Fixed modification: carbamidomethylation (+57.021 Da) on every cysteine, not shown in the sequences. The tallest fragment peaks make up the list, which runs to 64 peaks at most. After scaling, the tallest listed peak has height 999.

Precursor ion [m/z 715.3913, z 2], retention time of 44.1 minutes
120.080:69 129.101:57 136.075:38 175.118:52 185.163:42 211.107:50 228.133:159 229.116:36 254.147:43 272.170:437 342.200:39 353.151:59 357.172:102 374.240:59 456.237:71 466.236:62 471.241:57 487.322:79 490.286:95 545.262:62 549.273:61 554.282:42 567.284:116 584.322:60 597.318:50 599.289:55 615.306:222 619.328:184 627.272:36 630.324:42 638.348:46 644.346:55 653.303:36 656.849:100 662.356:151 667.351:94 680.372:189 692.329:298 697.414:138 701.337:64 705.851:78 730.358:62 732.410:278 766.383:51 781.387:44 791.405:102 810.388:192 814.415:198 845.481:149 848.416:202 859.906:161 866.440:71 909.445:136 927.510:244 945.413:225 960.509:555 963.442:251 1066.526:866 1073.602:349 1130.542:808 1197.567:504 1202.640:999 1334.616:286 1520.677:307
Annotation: y_1-H2O at 129.10 | b_2-NH3 at 211.11 | b_2 at 228.13 | int. IDI at 342.20 | b_3 at 357.17 | int. EIDI at 471.24 | y_4 at 490.29 | b_5-H2O at 567.28 | y_5 at 619.33 | y_11-H2O 2+ at 656.85 | b_6-H2O at 680.37 | y_6 at 732.41 | y_7 at 845.48 | y_8 at 960.51 | y_9 at 1073.60 | y_10 at 1202.64
Assignment: VQEIDIIETLEK
Estimated confidence: very high, 99%
Could also be: none
Formula: C63H108N14O23; Calculated monoisotopic mass: 1428.7712 Da; Precursor error: -2.2 ppm; Source protein: Saposin B-type domain-containing protein (PPAR00522_LOCUS1324, A0A7S0Y9Y7); Residues whose order the peaks leave open: V1-Q2, T9-K12
Looks chimeric with: SQHITIWTDVDGVFSADPR (3+, m/z 715.35): y_1 at 175.12 | y_2 at 272.17 | b_3 at 353.15 | b_4 at 466.24 | y_5 at 545.26 | y_6 at 692.33 | y_7 at 791.41 | y_8 at 848.42 | y_9 at 963.44

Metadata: Source organism: Polytomella sp. SAG 198.80. Experimental condition: strain: SAG 198.80; material: cells; medium: HAP medium with acetate (1 gC/L); time: exponential growth phase. Peptides were produced with trypsin as the protease. Acquired on Q Exactive HF.